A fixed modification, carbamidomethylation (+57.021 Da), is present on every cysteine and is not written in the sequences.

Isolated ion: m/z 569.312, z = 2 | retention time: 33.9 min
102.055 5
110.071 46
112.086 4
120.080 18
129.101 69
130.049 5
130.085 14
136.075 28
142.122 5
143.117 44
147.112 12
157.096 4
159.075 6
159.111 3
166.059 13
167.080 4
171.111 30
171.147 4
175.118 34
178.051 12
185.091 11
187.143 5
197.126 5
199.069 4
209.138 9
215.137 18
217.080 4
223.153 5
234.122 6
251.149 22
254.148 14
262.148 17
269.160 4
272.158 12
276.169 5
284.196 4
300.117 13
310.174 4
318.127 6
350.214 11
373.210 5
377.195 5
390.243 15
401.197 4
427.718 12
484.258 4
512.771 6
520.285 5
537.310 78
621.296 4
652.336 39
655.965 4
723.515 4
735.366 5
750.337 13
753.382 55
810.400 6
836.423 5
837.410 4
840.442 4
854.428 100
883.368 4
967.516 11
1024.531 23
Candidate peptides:
  LGITTDFKSR [secure]
Modified residues: none
Molecular formula: C50H84N14O16
Explained intensity: 63%
Cleavages seen: 9 of 9
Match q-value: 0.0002
Protein's organism: Streptomyces coelicolor
Observed mass: 1136.609 Da
Matched peaks: R-NH3 immonium = 112.086, F immonium = 120.080, a2 = 143.117, b2 = 171.111, y1 = 175.118, int(IT-CO) = 187.143, int(IT-H2O) = 197.126, int(TD-H2O) = 199.069, int(IT) = 215.137, int(TD) = 217.080, int(GIT-H2O) = 254.148, y2 = 262.148, int(GIT) = 272.158, int(FK) = 276.169, b3 = 284.196, int(TTD-H2O) = 300.117, int(TTD) = 318.127, y6^2 = 377.195, y3 = 390.243, y7^2 = 427.718, y8^2 = 484.258, y9^2 = 512.771, y4-NH3 = 520.285, y4 = 537.310, y5 = 652.336, y6-H2O = 735.366, y6 = 753.382, y7-H2O = 836.423, y7-NH3 = 837.410, y7 = 854.428, y8 = 967.516, y9 = 1024.531

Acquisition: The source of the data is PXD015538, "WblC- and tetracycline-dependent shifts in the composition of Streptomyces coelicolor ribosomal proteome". The sample analysed here came from Streptomyces coelicolor A3(2). Conditions of this sample: strain: A3(2); material: 70S ribosome fraction; genotype: wild type; treatment: untreated. Protein digestion was performed with trypsin. Instrument = Q Exactive; fragmentation = HCD.